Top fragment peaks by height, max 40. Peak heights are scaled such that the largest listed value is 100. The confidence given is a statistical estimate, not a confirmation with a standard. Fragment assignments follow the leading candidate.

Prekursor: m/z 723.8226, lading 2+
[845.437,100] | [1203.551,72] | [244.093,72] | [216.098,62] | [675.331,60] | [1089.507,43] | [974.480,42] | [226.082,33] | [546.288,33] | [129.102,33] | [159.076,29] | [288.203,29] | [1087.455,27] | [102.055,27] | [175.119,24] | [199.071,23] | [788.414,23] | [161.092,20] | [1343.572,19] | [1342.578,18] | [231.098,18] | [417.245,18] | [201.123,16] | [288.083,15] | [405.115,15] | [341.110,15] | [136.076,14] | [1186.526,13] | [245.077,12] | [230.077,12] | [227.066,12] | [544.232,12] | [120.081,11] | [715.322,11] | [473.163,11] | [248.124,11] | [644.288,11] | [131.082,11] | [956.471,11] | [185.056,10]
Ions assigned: {"102.055": "immonium E", "175.119": "y1+", "216.098": "a2+", "226.082": "b2-H2O+", "227.066": "b2-NH3+", "230.077": "int ND", "244.093": "b2+", "245.077": "int DE", "288.203": "y2+", "341.110": "b3-NH3+", "417.245": "y3+", "473.163": "b4+", "546.288": "y4+", "675.331": "y5+", "788.414": "y6+", "845.437": "y7+", "956.471": "y8-H2O+", "974.480": "y8+", "1089.507": "y9+", "1186.526": "y10-NH3+", "1203.551": "y10+"}
Putative IDs:
* NENDEGLEEELR | 0.99
Modified residues: none | Formula: C57H91N17O27 | Theoretical neutral mass: 1445.6270 Da | Mass error: +2.5 ppm | Bond coverage: 10 of 11 | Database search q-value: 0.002 | Neutral mass: 1445.631 Da

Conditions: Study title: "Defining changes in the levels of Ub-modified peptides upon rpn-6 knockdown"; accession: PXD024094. Origin (species): Caenorhabditis elegans. Conditions of this sample: material: whole worms; genotype: wild type; time: day 5 of adulthood; extract: diGly (K-ε-GG) peptide enrichment; treatment: rpn-6 RNAi. The proteins underwent trypsin digestion. Acquired on Q Exactive HF with HCD.